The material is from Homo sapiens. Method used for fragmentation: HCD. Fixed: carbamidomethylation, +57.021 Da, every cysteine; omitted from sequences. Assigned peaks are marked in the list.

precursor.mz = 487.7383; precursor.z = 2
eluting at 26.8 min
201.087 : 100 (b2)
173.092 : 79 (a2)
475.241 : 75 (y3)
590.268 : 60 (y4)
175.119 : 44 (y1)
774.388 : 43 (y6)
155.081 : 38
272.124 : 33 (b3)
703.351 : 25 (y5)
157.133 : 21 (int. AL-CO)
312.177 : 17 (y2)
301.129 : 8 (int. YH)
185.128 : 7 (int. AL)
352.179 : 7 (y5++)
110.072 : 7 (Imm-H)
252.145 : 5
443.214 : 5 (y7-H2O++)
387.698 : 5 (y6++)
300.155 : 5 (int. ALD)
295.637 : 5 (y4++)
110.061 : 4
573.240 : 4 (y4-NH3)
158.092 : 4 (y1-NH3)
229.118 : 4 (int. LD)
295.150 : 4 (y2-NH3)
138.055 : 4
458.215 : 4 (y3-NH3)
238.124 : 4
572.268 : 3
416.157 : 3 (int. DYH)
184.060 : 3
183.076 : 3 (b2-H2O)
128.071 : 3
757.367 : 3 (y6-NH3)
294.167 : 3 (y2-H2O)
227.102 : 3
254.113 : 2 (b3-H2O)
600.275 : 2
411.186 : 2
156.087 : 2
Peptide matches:
- AEALDYHR (very strong, 99%)
Modified residues: none | Formula: C42H63N13O14 | Monoisotopic mass: 973.4617 Da | Error: +0.3 ppm | Bonds covered: 6 of 7 | Protein match: Cell division cycle protein 16 homolog (CDC16, Q13042) | Protein positions: 462-469 | Species: Homo sapiens | Neutral mass: 973.462 Da